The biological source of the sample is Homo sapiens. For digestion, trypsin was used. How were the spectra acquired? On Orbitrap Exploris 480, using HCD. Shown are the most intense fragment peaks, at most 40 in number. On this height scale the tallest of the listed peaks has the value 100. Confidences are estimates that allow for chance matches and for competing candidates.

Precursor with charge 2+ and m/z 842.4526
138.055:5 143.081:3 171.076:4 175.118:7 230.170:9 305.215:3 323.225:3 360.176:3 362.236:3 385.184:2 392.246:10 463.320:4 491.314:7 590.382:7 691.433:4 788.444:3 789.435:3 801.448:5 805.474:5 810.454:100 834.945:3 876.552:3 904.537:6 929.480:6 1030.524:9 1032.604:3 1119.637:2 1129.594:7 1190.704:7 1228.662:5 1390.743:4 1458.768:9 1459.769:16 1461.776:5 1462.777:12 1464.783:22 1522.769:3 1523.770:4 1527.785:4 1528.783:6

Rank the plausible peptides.
[TMTpro]-SVVTGGVQSVM[Oxidation]GSR 99%

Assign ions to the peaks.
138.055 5 ?
143.081 3 ?
171.076 4 ?
175.118 7 y1+
230.170 9 ?
305.215 3 tag ion
323.225 3 ?
360.176 3 ?
362.236 3 ?
385.184 2 ?
392.246 10 b1+
463.320 4 a2+
491.314 7 b2+
590.382 7 b3+
691.433 4 b4+
788.444 3 ?
789.435 3 ?
801.448 5 ?
805.474 5 b6+
810.454 100 precursor-CH4SO++
834.945 3 ?
876.552 3 a7+
904.537 6 b7+
929.480 6 y10-CH4SO+
1030.524 9 y11-CH4SO+
1032.604 3 b8+
1119.637 2 b9+
1129.594 7 y12-CH4SO+
1190.704 7 ?
1228.662 5 y13-CH4SO+
1390.743 4 ?
1458.768 9 ?
1459.769 16 ?
1461.776 5 ?
1462.777 12 ?
1464.783 22 ?
1522.769 3 ?
1523.770 4 ?
1527.785 4 ?
1528.783 6 ?

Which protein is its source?
Perilipin-3 (PLIN3, O60664), residues 167 to 180.

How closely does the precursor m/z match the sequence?
Since the calculated m/z is 842.4546, the error works out to -2.4 ppm.

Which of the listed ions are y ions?
y1.

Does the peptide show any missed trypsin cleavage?
None.